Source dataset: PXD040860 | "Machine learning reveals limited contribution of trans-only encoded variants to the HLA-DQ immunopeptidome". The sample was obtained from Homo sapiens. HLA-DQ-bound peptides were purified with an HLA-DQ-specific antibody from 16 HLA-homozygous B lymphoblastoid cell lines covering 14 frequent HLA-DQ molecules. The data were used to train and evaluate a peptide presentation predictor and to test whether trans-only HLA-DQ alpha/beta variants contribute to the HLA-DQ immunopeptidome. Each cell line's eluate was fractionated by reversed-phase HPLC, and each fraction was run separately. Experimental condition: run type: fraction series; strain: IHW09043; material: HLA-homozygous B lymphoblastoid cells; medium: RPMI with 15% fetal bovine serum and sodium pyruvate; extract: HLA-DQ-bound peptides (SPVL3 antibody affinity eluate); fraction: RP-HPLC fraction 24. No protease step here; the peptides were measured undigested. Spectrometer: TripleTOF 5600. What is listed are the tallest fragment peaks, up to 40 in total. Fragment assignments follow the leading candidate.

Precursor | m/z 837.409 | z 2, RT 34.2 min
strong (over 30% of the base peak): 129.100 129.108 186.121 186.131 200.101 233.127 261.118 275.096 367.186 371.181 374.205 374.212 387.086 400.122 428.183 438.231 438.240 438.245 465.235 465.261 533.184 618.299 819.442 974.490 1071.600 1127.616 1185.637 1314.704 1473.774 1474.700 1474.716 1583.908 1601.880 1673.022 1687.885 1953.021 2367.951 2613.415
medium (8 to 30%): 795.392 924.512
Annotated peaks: y3 +GKY = 367.186 | y4 +A = 438.231 | y8 = 924.512 | y9 +F = 1071.600 | y11 +GG = 1185.637 | y12 +E = 1314.704 | y14 +GC = 1474.700 | b2 +AQ = 200.101 | b15-H2O = 1474.716 | PYL internal = 374.205
Proposed peptides:
1) AQGCEGGFPYLIAGKY, 90%
Modified residues: none
Formula: C77H112N18O22S
Theoretical neutral mass: 1672.7919 Da
Cleavages seen: 7 of 15
Source protein: Dipeptidyl peptidase 1 (CTSC, P53634)
Protein positions: 295-310